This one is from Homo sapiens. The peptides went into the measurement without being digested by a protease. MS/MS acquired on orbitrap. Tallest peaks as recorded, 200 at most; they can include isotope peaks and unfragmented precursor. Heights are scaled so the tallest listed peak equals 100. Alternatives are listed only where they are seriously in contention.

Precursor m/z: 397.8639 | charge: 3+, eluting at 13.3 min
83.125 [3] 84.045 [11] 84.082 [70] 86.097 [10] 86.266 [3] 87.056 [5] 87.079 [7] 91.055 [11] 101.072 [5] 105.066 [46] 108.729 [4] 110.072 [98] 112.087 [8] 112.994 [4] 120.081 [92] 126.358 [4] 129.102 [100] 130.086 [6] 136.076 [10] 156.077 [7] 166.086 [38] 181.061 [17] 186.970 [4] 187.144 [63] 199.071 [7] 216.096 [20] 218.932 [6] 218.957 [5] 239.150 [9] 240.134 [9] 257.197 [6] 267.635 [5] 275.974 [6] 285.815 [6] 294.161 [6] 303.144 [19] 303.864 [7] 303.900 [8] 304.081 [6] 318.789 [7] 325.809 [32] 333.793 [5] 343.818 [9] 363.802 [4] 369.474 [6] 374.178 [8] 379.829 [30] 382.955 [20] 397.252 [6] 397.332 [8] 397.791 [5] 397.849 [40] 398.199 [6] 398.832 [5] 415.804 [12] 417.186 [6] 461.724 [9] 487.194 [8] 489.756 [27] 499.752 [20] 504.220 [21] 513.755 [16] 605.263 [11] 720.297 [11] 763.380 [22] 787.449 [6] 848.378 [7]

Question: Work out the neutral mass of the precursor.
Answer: By the relation M = (m/z − 1.00728) × 3, M is 1190.570 Da.

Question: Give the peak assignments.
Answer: y1+ +F (166.09); y2+ +H (303.14); y3+ +N (417.19); y4+ +S (504.22); y5+ +T (605.26); y6+ +D (720.30); y7+ +K (848.38); b2+ +SQ (216.10); b5++ +KKD (294.16); b9++ (513.76); y4-NH3+ (487.19); b2-NH3+ (199.07); immonium Q-NH3 (84.05); immonium K-NH3 (84.08); immonium N (87.06); immonium Q (101.07); immonium H (110.07); immonium F (120.08)

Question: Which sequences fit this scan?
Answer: SQKKDTSNHF
Certainty: 0.99